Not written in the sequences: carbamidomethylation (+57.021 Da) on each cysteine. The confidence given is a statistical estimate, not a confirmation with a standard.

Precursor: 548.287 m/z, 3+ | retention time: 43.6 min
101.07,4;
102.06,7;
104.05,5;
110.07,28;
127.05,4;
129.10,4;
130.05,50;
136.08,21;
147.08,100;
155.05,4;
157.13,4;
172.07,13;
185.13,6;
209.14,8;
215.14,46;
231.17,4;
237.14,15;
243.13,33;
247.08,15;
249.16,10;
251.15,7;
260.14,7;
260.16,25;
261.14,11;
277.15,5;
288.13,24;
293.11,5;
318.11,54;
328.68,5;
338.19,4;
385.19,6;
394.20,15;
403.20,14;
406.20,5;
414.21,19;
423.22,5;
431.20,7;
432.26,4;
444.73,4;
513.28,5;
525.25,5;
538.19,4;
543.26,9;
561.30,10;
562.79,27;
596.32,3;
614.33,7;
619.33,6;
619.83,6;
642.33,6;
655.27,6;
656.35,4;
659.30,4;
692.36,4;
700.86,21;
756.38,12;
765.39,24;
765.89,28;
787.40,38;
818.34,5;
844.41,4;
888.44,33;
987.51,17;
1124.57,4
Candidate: IEYLHVTPEEREK
Assignment confidence: 99%
Monoisotopic mass: 1641.8362 Da
Cleavages seen: 9 of 12
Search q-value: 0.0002
Precursor neutral mass: 1641.839 Da
Fragment matches: {"y3": 432.26, "y4": 561.30, "y6": 787.40, "y6²⁺": 394.20, "y7": 888.44, "y7²⁺": 444.73, "y8": 987.51, "y9": 1124.57, "y9²⁺": 562.79, "y10²⁺": 619.33, "y11²⁺": 700.86, "y12²⁺": 765.39, "b2": 243.13, "b3": 406.20, "b5²⁺": 328.68, "y1-H2O": 129.10, "y6-H2O²⁺": 385.19, "y11-NH3²⁺": 692.36, "y12-H2O²⁺": 756.38, "a2": 215.14, "int HV-CO": 209.14, "int HV": 237.14, "int YL-CO": 249.16, "int LH": 251.15, "int YL": 277.15, "int EY": 293.11, "int HVT": 338.19, "int YLH": 414.21, "int YLHV": 513.28, "int EYLH": 543.26, "immonium E": 102.06, "immonium H": 110.07, "immonium Y": 136.08, "y10²⁺ isotope": 619.83, "y12²⁺ isotope": 765.89}

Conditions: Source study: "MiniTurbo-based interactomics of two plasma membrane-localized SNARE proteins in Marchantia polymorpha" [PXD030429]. The origin of the sample is Marchantia polymorpha. Cleavage enzyme: trypsin. Recorded with HCD fragmentation (instrument: Q Exactive).